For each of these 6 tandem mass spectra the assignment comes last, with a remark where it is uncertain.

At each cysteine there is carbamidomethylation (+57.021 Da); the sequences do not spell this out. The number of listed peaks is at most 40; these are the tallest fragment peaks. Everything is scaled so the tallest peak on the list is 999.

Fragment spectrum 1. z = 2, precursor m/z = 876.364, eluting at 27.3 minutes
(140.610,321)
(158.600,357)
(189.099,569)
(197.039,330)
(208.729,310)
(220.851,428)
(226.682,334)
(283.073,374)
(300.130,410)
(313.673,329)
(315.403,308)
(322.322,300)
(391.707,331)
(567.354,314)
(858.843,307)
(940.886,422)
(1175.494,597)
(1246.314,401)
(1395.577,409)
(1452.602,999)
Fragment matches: 1452.60 y14
Sequence: SPDAYSGGHDSSSQSNR [0.30]
Observed mass: 1750.713 Da

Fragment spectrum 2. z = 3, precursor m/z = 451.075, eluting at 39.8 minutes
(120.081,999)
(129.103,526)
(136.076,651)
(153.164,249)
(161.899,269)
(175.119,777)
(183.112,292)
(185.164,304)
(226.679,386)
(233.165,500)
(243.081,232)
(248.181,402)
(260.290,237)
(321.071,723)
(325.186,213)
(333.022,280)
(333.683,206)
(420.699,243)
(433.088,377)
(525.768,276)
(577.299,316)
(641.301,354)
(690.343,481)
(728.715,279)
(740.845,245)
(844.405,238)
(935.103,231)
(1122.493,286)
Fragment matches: -
Sequence: not identified
Observed mass: 1350.203 Da

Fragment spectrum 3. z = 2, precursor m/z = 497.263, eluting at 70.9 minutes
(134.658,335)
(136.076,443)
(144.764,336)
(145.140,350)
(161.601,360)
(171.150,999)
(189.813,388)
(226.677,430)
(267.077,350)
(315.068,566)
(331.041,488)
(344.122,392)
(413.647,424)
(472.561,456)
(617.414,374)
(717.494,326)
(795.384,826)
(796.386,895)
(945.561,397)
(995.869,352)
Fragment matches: 795.38 y7; 171.15 a2
Sequence: VVGFDAVMR [0.60]
Observed mass: 992.511 Da

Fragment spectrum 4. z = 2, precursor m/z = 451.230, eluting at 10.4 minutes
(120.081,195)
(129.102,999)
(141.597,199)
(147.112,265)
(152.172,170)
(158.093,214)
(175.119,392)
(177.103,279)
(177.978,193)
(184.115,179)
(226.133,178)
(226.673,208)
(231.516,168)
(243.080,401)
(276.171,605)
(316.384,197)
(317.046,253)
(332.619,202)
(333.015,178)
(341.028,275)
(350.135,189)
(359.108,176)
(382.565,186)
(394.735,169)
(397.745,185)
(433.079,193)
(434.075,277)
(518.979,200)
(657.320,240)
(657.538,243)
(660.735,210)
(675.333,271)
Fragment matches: -
Sequence: unassigned
Observed mass: 900.445 Da

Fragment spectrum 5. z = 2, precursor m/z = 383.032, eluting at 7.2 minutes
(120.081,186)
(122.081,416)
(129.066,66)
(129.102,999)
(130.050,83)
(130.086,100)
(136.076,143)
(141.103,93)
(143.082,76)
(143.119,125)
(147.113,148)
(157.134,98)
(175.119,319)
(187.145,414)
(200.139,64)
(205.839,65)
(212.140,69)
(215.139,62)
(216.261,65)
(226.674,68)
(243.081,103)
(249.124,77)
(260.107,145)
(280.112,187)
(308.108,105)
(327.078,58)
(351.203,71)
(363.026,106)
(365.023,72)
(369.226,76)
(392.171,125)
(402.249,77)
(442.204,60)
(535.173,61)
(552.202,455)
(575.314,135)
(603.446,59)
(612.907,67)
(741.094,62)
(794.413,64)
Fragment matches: -
Sequence: unknown
Observed mass: 764.049 Da

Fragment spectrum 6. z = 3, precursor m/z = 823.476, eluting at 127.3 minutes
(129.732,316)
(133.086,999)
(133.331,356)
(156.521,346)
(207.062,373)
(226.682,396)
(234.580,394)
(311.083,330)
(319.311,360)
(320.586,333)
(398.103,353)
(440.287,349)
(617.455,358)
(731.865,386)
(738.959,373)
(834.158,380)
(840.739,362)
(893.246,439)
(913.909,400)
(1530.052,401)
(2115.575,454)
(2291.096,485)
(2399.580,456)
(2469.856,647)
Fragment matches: -
Sequence: not identified
Observed mass: 2467.406 Da

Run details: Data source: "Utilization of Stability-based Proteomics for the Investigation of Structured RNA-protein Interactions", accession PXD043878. Sample species: Homo sapiens. Conditions of this sample: strain: LNCaP; material: nuclear lysate. Cleaved with trypsin. How were the spectra acquired? On Orbitrap Exploris 480, using HCD.